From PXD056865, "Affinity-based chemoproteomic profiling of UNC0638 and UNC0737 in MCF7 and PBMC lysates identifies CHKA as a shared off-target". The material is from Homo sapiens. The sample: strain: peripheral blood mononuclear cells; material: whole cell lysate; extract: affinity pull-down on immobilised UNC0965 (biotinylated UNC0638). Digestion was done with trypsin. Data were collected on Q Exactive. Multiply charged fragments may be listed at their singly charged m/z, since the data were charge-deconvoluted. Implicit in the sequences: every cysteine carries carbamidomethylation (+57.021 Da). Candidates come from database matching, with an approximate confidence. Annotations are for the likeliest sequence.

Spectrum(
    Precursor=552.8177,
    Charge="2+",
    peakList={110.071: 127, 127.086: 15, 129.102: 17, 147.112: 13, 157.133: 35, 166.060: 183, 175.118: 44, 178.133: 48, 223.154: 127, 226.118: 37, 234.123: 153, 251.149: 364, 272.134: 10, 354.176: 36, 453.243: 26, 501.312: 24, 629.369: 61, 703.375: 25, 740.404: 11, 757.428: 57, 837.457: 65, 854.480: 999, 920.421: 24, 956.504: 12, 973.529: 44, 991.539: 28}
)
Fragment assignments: y1 +R 175.118; y4 +VLN 501.312; y5 +Q 629.369; y6 +Q 757.428; y7 +P 854.480; y8 +H 991.539; b2 +LH 251.149; y2-NH3 272.134; y6-NH3 740.404; y7-NH3 837.457; a2 223.154; internal PQ 226.118; internal PQQ 354.176; internal PQQV 453.243; immonium H 110.071
Top candidate: LHPQQVLNR - confident, 99%
Elemental formula: C48H81N17O13
Error: +0.8 ppm
Explained intensity: 78%
From protein: Protein SLFN14 (SLFN14, P0C7P3)
Protein positions: 167-175
Organism: Homo sapiens